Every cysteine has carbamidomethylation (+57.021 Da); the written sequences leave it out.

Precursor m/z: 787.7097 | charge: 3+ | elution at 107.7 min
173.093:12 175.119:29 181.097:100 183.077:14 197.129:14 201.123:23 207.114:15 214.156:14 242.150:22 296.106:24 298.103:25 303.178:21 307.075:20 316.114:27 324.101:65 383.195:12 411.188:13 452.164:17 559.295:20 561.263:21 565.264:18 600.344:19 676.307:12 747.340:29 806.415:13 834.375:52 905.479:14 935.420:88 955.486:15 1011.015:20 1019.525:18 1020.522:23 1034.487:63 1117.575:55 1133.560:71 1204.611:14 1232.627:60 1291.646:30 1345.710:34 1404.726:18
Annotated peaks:
y1 +R 175.119
y2 +Q 303.178
y4 +EE 561.263
y5 +W 747.340
y6 +S 834.375
y7 +T 935.420
y8 +V 1034.487
y9 +V 1133.560
y10 +V 1232.627
y11 +L 1345.710
y16^2+ 955.486
y17^2+ +Q 1019.525
b2 +YC 324.101
b3 +Q 452.164
b9^2+ 565.264
y17-NH3^2+ 1011.015
a2 296.106
VT internal 201.123
QL-CO internal 214.156
QL internal 242.150
Proposed peptides: {"YCQLENAHLVVVTSWEEQR": 0.90}
Molecular formula: C103H157N29O33S
Bonds covered: 12 of 18
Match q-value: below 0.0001
From protein: Asialoglycoprotein receptor 1 (Asgr1, P02706)
Protein positions: 180-198
Organism: Rattus norvegicus
Precursor neutral mass: 2360.107 Da
Residues the ladder does not order: Y1-C2, L4-H8

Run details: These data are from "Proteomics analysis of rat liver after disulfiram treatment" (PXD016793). The sample was prepared from Rattus norvegicus. Conditions of this sample: strain: Sprague-Dawley; material: liver; treatment: disulfiram; dose: 100 mg/kg body weight; medium: standard diet; time: 12 weeks. Digestion protease: trypsin. Instrument used: Q Exactive. Fragmentation used: HCD.